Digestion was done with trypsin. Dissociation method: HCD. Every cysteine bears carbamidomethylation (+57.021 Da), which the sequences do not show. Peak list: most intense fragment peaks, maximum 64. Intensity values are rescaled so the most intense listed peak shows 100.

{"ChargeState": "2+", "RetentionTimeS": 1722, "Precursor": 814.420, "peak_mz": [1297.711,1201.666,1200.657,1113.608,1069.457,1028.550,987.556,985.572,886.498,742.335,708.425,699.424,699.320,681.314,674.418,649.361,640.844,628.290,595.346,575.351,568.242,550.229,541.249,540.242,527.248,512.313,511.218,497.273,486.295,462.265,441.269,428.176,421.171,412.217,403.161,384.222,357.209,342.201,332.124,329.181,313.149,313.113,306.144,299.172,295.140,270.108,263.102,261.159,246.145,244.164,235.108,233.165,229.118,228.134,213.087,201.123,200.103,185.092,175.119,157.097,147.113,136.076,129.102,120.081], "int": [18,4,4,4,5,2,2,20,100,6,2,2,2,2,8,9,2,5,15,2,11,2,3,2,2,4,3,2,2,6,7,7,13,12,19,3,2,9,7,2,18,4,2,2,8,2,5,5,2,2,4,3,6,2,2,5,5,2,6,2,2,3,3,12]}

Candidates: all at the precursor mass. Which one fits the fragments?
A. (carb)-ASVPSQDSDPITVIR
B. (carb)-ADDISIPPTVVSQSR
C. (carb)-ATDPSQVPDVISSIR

C - (carb)-ATDPSQVPDVISSIR. Ion types: b and y; matched: 1 for A, 1 for B and 11 for C.

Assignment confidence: high, 99%
Peak annotations:
int PS-CO 157.10
y1 175.12
int PS 185.09
int IS 201.12
int DP 213.09
int QV 228.13
int PSQ-H2O 295.14
b3-H2O 313.11
int PSQ 313.15
int PSQV 412.22
b4 428.18
y4 462.27
y5 575.35
y12-NH3++ 640.84
y12++ 649.36
y6 674.42
b7 742.34
y8 886.50
y9 985.57
y11 1200.66
y11 isotope 1201.67
y12 1297.71